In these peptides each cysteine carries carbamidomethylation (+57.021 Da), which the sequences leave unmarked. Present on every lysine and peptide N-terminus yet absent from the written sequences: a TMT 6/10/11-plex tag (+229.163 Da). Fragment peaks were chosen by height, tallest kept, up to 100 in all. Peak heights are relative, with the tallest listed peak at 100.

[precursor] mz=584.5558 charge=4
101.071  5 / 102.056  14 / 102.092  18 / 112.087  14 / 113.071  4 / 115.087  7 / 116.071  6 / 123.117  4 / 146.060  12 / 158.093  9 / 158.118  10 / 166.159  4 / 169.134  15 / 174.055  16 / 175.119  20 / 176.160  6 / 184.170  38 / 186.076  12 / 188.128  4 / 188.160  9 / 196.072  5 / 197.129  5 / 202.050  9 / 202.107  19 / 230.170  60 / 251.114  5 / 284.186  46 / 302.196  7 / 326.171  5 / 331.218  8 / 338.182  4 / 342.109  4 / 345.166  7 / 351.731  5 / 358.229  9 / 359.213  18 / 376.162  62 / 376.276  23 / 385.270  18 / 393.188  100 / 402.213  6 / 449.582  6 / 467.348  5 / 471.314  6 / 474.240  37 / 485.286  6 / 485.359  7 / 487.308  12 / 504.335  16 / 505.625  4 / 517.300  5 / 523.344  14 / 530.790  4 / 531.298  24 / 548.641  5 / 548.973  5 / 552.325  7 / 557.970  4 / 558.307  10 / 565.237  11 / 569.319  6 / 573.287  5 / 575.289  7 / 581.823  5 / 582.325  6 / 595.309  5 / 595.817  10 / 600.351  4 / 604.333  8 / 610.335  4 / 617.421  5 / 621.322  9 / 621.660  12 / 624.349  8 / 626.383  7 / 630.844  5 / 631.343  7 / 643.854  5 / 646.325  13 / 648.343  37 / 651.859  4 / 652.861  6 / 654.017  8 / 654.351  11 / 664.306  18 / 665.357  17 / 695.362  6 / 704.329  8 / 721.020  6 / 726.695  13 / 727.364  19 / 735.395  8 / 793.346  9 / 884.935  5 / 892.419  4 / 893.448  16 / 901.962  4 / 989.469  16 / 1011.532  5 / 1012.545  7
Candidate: EDTEKERPVEVGDW[Dioxidation]R [highly likely, 90%]
Modified residues: dioxidation on W14 | Cleavages seen: 13 of 14 | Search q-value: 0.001 | Protein: Troponin I, slow skeletal muscle (Tnni1, Q9WUZ5) | Location: 148-162 | Taxon: Mus musculus
Marked peaks:
102.056	imm(E)
112.087	imm(R-NH3)
158.093	y1-NH3
175.119	y1
230.170	intact tag
326.171	int(PVE)
331.218	a1
359.213	b1
376.162	y2-NH3
393.188	y2
449.582	b7+++
474.240	b2
531.298	b5++
557.970	b10+++
565.237	y4
573.287	y9++
575.289	b3
595.817	b6++
621.322	y13+++
621.660	y13+++ iso1
648.343	b13+++
664.306	y5
665.357	b7-NH3++
704.329	b4
793.346	y6
892.419	y7
989.469	y8

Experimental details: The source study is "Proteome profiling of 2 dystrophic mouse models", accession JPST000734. The sample was obtained from Mus musculus. Sample conditions: strain: C57BL/6 background; material: tibialis anterior muscle; health: mixed: healthy and Duchenne muscular dystrophy models; time: 80 weeks of age; multiplexed genotypes: wild type, mdx, mdx52 (3 mice each); fraction: IEF fraction 35. Protease: trypsin. The peptide ions were fragmented by HCD; the mass spectrometer was Q Exactive.